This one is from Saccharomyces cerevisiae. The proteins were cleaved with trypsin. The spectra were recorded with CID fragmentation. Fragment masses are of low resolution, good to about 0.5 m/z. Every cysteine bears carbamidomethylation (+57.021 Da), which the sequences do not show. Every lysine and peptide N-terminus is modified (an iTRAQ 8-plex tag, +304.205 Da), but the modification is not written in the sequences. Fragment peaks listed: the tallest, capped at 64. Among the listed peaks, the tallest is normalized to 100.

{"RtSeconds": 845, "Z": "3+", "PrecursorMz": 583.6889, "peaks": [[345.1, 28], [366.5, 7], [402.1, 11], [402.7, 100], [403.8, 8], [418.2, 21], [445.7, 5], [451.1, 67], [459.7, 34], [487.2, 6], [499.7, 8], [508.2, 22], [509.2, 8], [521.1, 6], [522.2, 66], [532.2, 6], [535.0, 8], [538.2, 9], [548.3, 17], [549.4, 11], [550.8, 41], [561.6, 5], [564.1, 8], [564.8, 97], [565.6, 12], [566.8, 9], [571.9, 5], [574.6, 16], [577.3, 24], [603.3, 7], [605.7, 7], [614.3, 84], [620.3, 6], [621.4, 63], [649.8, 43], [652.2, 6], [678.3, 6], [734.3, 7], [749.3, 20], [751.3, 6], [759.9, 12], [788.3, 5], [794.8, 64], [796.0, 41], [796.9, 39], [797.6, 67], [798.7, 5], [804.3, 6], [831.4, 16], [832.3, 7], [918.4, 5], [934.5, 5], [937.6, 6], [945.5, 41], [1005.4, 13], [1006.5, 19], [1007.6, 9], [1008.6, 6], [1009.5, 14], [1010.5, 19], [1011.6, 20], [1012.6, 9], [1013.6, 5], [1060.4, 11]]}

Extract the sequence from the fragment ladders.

At charge 3+, a precursor m/z of 583.6889 gives a neutral mass of 1748.045 Da.

y ladder from the C-terminus, baseline water + proton = 19.018:
y1 451.1: +432.1 = K(+304.21)
y2 522.2: +71.1 = A
y3 621.4: +99.2 = V
y4 734.3: +112.9 = L/I
y5 831.4: +97.1 = P
y6 945.5: +114.1 = N
y7 1060.4: +114.9 = D
Delta mass, final y ion to intact peptide (MH+): 688.7 = a stretch that the mass alone does not identify

b ladder as read from the N-terminus, with a proton (1.007) as the base:
b? 804.3: +803.3 = a stretch that the mass alone does not identify
b? 918.4: +114.1 = N

Together the steps give [688.7]DNPLVAK, with each open stretch written as its mass. Read L as L or I.

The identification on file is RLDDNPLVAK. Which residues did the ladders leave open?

688.7: (itraq8)-RLD, 688.417 by calculation
Whole peptide: calculated 1748.041 Da, measured 1748.045.

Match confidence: secure, 99%
Annotated peaks:
b3 2+ 345.1
b4 2+ 402.7
y1 451.1
b5 2+ 459.7
b6 2+ 508.2
y2 522.2
b7 2+ 564.8
y3-H2O 603.3
b8 2+ 614.3
y3 621.4
b9 2+ 649.8
y4 734.3
b4 804.3
y5 831.4
y5 iso1 832.3
b5 918.4
y6 945.5
y7 1060.4